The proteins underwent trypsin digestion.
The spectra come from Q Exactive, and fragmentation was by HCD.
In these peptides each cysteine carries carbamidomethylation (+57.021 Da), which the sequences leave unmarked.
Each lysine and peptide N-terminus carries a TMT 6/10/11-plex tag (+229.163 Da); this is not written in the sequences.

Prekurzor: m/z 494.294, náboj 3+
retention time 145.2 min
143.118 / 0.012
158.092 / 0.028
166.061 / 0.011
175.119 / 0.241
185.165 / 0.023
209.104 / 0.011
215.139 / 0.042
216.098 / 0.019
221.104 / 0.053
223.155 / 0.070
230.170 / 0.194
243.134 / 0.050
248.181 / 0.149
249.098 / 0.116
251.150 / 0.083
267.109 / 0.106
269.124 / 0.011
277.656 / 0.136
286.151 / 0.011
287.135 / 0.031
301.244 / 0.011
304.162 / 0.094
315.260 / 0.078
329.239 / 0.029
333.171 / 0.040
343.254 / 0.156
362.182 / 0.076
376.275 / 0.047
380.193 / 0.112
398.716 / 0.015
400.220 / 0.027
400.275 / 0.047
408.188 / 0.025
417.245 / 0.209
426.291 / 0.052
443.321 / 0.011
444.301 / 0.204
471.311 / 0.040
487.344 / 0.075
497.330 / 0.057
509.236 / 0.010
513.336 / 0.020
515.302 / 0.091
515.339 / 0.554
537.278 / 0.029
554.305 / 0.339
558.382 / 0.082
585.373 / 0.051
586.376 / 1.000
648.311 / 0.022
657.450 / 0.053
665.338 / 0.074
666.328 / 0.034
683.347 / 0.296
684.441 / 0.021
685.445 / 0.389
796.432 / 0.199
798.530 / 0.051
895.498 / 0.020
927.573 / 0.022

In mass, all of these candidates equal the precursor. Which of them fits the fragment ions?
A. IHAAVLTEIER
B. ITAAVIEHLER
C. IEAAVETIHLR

B, which is ITAAVIEHLER.

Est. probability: 0.99
Ions assigned: y1-NH3 at 158.092, y1 at 175.119, internal IE-CO at 215.139, internal HL-CO at 223.155, intact tag at 230.170, internal IE at 243.134, internal EH-H2O at 249.098, internal HL at 251.150, internal EH at 267.109, y4++ at 277.656, y2-H2O at 286.151, y2-NH3 at 287.135, y2 at 304.162, a1 at 315.260, y5-H2O++ at 333.171, b1 at 343.254, internal IEH-H2O at 362.182, internal IEH at 380.193, y6++ at 398.716, y3-NH3 at 400.220, y3 at 417.245, b2-H2O at 426.291, b2 at 444.301, a3 at 487.344, b3-H2O at 497.330, internal EHLE at 509.236, b3 at 515.339, y4-NH3 at 537.278, y4 at 554.305, a4 at 558.382, b4 at 586.376, a5 at 657.450, y5-H2O at 665.338, y5 at 683.347, b5 at 685.445, y6 at 796.432, b6 at 798.530, y7 at 895.498, b7 at 927.573